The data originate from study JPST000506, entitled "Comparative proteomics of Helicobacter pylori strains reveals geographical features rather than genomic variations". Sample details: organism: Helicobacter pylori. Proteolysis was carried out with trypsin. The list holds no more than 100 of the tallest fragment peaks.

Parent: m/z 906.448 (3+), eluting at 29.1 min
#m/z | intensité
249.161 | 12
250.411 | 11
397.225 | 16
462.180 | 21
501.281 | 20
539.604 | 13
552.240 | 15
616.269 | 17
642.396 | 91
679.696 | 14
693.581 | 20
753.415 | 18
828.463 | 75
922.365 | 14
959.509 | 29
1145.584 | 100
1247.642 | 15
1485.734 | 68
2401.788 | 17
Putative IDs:
1. IVSADATIWQM(+15.99)PGWWMGEPWIVK - 60%
2. another sequence or form - 40%
Neutral mass: 2716.322 Da
Peak identities:
- y9, 1145.584
- y5, 642.396
- y7, 828.463
- y12, 1485.734
- y8, 959.509
- int. WQM(+15.99), 462.180
- b8-18, 753.415
- int. PWI, 397.225